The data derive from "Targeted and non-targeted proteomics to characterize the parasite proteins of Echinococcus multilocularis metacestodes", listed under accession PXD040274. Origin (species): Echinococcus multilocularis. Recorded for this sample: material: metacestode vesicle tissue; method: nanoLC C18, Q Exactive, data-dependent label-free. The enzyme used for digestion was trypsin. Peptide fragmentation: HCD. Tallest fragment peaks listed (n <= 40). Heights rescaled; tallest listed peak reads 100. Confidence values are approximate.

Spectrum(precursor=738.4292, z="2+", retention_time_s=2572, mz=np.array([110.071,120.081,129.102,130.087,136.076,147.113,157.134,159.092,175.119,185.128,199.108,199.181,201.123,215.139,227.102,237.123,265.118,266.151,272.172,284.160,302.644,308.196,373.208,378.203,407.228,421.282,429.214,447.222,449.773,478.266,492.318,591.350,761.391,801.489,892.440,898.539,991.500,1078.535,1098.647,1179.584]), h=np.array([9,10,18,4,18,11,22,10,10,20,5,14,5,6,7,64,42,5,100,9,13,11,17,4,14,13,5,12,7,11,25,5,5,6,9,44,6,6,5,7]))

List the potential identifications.
#1 TYLSLPPIIAPYK (confidence 99%)

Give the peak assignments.
147.113 (y(1) +K) | 407.228 (y(3) +PY) | 478.266 (y(4) +A) | 591.350 (y(5) +I) | 801.489 (y(7) +PI) | 898.539 (y(8) +P) | 449.773 (y(8)^2) | 1098.647 (y(10) +SL) | 265.118 (b(2) +TY) | 378.203 (b(3) +L) | 129.102 (y(1)-H2O) | 130.087 (y(1)-NH3) | 447.222 (b(4)-H2O) | 237.123 (a(2)) | 201.123 (internal-LS) | 308.196 (internal-LPP) | 421.282 (internal-LPPI) | 492.318 (internal-PPIIA) | 136.076 (immonium Y)
Probably co-isolated: AILTSVMFNLDPR, charge 2, m/z 738.90; its peaks: 175.119 (y(1)) | 185.128 (b(2)) | 272.172 (y(2)) | 761.391 (y(6)) | 892.440 (y(7)) | 991.500 (y(8)) | 1078.535 (y(9)) | 1179.584 (y(10))